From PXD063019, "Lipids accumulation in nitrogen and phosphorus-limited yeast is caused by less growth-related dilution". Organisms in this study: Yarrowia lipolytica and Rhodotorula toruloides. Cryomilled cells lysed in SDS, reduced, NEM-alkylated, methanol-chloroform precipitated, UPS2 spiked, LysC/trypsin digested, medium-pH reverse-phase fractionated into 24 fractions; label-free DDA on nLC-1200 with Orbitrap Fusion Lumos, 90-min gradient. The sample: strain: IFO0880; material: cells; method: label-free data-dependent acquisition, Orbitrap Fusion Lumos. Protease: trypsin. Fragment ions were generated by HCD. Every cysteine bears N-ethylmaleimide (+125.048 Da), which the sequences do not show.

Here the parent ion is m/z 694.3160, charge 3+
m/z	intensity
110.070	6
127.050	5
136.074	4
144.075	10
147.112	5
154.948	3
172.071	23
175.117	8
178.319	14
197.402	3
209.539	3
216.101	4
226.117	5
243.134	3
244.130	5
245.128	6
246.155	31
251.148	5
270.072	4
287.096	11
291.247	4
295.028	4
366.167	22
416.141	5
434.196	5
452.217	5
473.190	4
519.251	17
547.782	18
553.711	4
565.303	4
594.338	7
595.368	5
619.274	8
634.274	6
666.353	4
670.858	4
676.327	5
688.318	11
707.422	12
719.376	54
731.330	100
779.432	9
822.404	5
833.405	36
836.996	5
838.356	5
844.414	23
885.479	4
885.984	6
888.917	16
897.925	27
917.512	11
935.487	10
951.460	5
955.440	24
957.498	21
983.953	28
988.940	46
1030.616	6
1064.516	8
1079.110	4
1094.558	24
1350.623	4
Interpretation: NGDECPFVHLLPDGTDAR
Posterior probability: 99%
Competing matches: none close
Modifications: only the fixed ones | Theoretical neutral mass: 2079.9320 Da | Backbone bonds with an ion: 13 of 17 | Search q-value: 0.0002 | Measured neutral mass: 2079.926 Da
Peak labels:
- 110.07: imm H
- 144.08: a2+
- 172.07: b2+
- 175.12: y1+
- 245.13: int(PF)
- 246.16: y2+
- 251.15: int(HL)
- 270.07: b3-NH3+
- 287.10: b3+
- 366.17: y7++
- 416.14: b4+
- 519.25: y5+
- 547.78: y10++
- 594.34: int(PFVHL)
- 619.27: b10++
- 634.27: y6+
- 688.32: precursor-H2O+++
- 707.42: int(PFVHLL)
- 719.38: y13++
- 731.33: y7+
- 833.41: y14++
- 844.41: y8+
- 888.92: y15-H2O++
- 897.93: y15++
- 955.44: y16++
- 957.50: y9+
- 983.95: y17++
- 1094.56: y10+
- 1350.62: b11+